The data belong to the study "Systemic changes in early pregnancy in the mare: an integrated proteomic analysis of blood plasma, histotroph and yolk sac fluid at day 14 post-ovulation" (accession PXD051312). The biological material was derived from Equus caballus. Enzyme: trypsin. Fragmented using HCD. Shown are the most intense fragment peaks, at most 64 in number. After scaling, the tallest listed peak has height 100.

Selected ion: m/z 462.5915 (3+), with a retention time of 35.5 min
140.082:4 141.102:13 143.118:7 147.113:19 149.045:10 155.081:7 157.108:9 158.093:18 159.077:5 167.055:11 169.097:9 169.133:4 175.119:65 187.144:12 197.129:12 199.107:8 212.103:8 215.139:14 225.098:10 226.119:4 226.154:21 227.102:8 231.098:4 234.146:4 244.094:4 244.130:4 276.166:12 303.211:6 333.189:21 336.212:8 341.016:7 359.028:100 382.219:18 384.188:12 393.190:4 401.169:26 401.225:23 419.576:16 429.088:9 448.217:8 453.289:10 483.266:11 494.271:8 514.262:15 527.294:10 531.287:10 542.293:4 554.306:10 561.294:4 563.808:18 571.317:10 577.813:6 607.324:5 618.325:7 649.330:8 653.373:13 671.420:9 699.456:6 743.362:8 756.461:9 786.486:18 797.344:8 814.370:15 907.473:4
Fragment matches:
* 175.119 = y1
* 333.189 = y3
* 448.217 = y4
* 561.294 = y5
* 618.325 = y6
* 494.271 = y9^2+
* 419.576 = y11^3+
* 527.294 = b9^2+
* 577.813 = b10^2+
* 157.108 = y1-H2O
* 158.093 = y1-NH3
* 563.808 = y10-NH3^2+
* 215.139 = a2
Assignment: ELRVNRGLDTGR
ID confidence: 99%
Mods: none | Elemental formula: C56H100N22O19 | Calculated mass: 1384.7535 Da | Share of listed intensity explained: 26% | Source protein: Coronin (CORO1A, F6Q6X3) | Protein's organism: Equus caballus | Stretches of unproven order: L2-R3, V4-R6